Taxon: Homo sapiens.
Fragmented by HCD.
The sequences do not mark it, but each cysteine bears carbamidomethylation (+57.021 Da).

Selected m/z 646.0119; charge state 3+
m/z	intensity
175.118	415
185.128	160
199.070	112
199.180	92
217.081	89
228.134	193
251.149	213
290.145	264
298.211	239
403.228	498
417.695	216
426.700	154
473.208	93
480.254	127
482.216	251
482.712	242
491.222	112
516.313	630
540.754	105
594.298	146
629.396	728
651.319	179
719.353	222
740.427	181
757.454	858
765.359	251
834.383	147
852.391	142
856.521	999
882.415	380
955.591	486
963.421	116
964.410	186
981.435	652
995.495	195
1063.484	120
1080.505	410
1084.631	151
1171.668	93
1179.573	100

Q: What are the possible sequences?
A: HLASANGNSEVVQLLLDR - almost certain, 99%

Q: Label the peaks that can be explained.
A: y1 = 175.12, internal-SE-H2O = 199.07, internal-SE = 217.08, internal-VQ = 228.13, b2 = 251.15, y2 = 290.15, y3 = 403.23, b9-H2O 2+ = 417.70, b9 2+ = 426.70, b5 = 480.25, b10-H2O 2+ = 482.22, b10-NH3 2+ = 482.71, b10 2+ = 491.22, y4 = 516.31, b11 2+ = 540.75, b6 = 594.30, y5 = 629.40, b7 = 651.32, y6-NH3 = 740.43, y6 = 757.45, b8 = 765.36, b9-H2O = 834.38, b9 = 852.39, y7 = 856.52, y8 = 955.59, b10-H2O = 963.42, b10-NH3 = 964.41, b10 = 981.44, b11-NH3 = 1063.48, b11 = 1080.51, y9 = 1084.63, y10 = 1171.67, b12 = 1179.57
Likely interfering peptide: ALLLYGADIESK (2+, m/z 646.86): b2 = 185.13, b3 = 298.21, y7 = 719.35, y8 = 882.42, y9 = 995.50